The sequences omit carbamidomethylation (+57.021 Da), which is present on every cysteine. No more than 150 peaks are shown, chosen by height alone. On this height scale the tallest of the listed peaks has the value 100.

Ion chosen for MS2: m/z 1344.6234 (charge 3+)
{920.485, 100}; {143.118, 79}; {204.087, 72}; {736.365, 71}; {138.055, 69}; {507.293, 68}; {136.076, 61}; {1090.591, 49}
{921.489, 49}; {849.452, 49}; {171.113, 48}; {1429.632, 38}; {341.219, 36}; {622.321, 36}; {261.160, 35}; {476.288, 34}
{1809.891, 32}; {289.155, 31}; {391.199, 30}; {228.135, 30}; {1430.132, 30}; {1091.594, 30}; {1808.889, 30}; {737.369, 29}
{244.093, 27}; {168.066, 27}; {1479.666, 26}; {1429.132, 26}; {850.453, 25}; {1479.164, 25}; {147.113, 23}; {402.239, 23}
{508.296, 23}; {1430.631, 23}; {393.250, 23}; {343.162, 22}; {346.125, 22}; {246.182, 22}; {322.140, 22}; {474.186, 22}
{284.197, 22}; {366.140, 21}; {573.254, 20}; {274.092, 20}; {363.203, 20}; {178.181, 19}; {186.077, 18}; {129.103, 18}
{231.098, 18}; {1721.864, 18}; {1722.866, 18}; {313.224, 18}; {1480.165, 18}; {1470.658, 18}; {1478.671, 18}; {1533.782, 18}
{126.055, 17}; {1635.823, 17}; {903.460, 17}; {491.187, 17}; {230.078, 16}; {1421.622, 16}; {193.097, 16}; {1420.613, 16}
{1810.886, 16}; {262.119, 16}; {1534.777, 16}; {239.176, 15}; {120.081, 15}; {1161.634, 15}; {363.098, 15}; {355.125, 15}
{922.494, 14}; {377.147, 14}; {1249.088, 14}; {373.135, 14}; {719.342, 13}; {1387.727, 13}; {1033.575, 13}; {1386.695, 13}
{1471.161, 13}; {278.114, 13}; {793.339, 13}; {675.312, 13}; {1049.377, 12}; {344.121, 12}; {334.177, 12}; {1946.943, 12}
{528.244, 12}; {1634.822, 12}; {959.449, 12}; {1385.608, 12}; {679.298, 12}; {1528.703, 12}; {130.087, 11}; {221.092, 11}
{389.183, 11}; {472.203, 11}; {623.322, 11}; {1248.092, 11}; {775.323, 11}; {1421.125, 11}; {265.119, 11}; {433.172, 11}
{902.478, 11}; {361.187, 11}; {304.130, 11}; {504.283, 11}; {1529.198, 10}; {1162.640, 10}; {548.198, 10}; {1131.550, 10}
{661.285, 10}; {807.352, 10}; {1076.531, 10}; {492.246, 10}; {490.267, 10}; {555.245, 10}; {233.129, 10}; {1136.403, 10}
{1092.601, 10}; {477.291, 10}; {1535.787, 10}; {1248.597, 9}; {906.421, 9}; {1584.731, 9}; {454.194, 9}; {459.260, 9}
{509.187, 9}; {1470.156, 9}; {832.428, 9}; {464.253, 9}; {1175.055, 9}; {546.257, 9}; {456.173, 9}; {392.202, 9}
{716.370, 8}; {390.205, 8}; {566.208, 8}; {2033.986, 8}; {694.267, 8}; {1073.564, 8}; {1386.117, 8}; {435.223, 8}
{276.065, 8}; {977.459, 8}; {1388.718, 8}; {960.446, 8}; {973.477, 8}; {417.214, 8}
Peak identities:
| m/z | ion |
|---|---|
| 147.113 | y1+ |
| 246.182 | y2+ |
| 393.250 | y3+ |
| 507.293 | y4+ |
| 622.321 | y5+ |
| 736.365 | y6+ |
| 849.452 | y7+ |
| 920.485 | y8+ |
| 1033.575 | y9+ |
| 1090.591 | y10+ |
| 1161.634 | y11+ |
| 1386.695 | y14+ |
| 1533.782 | y15+ |
| 1634.822 | y16+ |
| 1721.864 | y17+ |
| 1808.889 | y18+ |
| 973.477 | y19++ |
| 1248.092 | y24++ |
| 1385.608 | y26++ |
| 1429.132 | y27++ |
| 1478.671 | y28++ |
| 171.113 | b2+ |
| 284.197 | b3+ |
| 341.219 | b4+ |
| 504.283 | b5+ |
| 977.459 | b9+ |
| 1076.531 | b10+ |
| 129.103 | y1-H2O+ |
| 130.087 | y1-NH3+ |
| 490.267 | y4-NH3+ |
| 719.342 | y6-NH3+ |
| 832.428 | y7-NH3+ |
| 902.478 | y8-H2O+ |
| 903.460 | y8-NH3+ |
| 1073.564 | y10-NH3+ |
| 1420.613 | y27-NH3++ |
| 1470.156 | y28-NH3++ |
| 716.370 | b7-H2O+ |
| 959.449 | b9-H2O+ |
| 143.118 | a2+ |
| 313.224 | a4+ |
| 476.288 | a5+ |
| 193.097 | internal-GY-CO |
| 221.092 | internal-GY |
| 228.135 | internal-QV |
| 230.078 | internal-ND |
| 231.098 | internal-TE |
| 244.093 | internal-DQ |
| 262.119 | internal-FN |
| 265.119 | internal-YT |
| 276.065 | internal-CD |
| 304.130 | internal-GYT-H2O |
| 322.140 | internal-GYT |
| 334.177 | internal-LGY |
| 343.162 | internal-DQV |
| 344.121 | internal-NDN |
| 346.125 | internal-TED |
| 355.125 | internal-EDQ-H2O |
| 361.187 | internal-NFV |
| 363.098 | internal-SCD |
| 373.135 | internal-EDQ |
| 377.147 | internal-DFN |
| 433.172 | internal-STFD[Dehydrated] |
| 435.223 | internal-LGYT |
| 472.203 | internal-EDQV |
| 474.186 | internal-TEDQ |
| 491.187 | internal-NDNF |
| 509.187 | internal-YTED |
| 120.081 | imm. F |
| 136.076 | imm. Y |
| 477.291 | a5+ 13C |
| 508.296 | y4+ 13C |
| 623.322 | y5+ 13C |
| 737.369 | y6+ 13C |
| 850.453 | y7+ 13C |
| 921.489 | y8+ 13C |
| 922.494 | y8+ 13C2 |
| 960.446 | b9-H2O+ 13C |
| 1091.594 | y10+ 13C |
| 1092.601 | y10+ 13C2 |
| 1162.640 | y11+ 13C |
| 1248.597 | y24++ 13C |
| 1249.088 | y24++ 13C2 |
| 1386.117 | y26++ 13C |
| 1421.125 | y27-NH3++ 13C |
| 1421.622 | y27-NH3++ 13C2 |
| 1429.632 | y27++ 13C |
| 1430.132 | y27++ 13C2 |
| 1430.631 | y27++ 13C3 |
| 1470.658 | y28-NH3++ 13C |
| 1471.161 | y28-NH3++ 13C2 |
| 1479.164 | y28++ 13C |
| 1479.666 | y28++ 13C2 |
| 1480.165 | y28++ 13C3 |
| 1534.777 | y15+ 13C |
| 1535.787 | y15+ 13C2 |
| 1635.823 | y16+ 13C |
| 1722.866 | y17+ 13C |
| 1809.891 | y18+ 13C |
| 1810.886 | y18+ 13C2 |
Top hit: GILGYTEDQVVSCDFNSNSHSSTFD[Dehydrated]AGAGIALNDNFVK
Reliability: fairly high, 85%
Lower-ranked matches: other [very low, 15%]
Modifications: dehydration on D25 | Chemical formula: C174H259N47O62S | Precursor mass error: +5.1 ppm | Share of listed intensity explained: 73% | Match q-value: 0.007 | Residues whose order the peaks leave open: G1-I2, T6-Q9, C13-D14, F15-S19, D25-G27

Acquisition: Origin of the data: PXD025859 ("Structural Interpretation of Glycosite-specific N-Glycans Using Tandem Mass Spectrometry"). Conditions of this sample: organism: Mus musculus; material: brain; treatment: hexosaminidase. enzyme=trypsin. Instrument: Orbitrap Fusion Lumos (fragmentation by HCD).